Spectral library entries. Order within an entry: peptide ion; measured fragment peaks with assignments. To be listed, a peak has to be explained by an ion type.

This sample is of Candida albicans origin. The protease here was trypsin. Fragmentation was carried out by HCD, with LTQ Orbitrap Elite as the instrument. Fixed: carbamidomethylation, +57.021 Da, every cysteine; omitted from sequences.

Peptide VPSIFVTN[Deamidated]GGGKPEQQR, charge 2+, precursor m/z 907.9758
120.082 ... 0.43 (Imm-F)
169.134 ... 0.22 (a2)
175.120 ... 0.33 (y1)
185.093 ... 0.30 (internal PS)
197.129 ... 0.30 (b2)
258.110 ... 0.15 (internal EQ)
266.151 ... 0.26 (b3-18)
280.167 ... 0.29 (internal PSI-18)
284.162 ... 0.42 (b3)
298.178 ... 0.36 (internal PSI)
379.238 ... 0.19 (b4-18)
414.217 ... 0.21 (y3-17)
431.241 ... 0.12 (y3)
445.248 ... 0.38 (internal PSIF)
516.319 ... 0.25 (a5)
526.309 ... 0.17 (b5-18)
544.315 ... 0.39 (b5)
586.792 ... 0.16 (y11^2)
636.322 ... 0.12 (y12^2)
643.388 ... 0.13 (b6)
657.337 ... 0.48 (y5)
858.447 ... 0.24 (y16^2)
858.946 ... 0.32 (y16^2+i)
899.481 ... 0.26 (y8)
956.495 ... 1.00 (y9)
1071.524 ... 0.65 (y10)
1172.574 ... 0.96 (y11)
1271.643 ... 0.44 (y12)
1418.718 ... 0.46 (y13)
Estimated confidence: near certain, 99%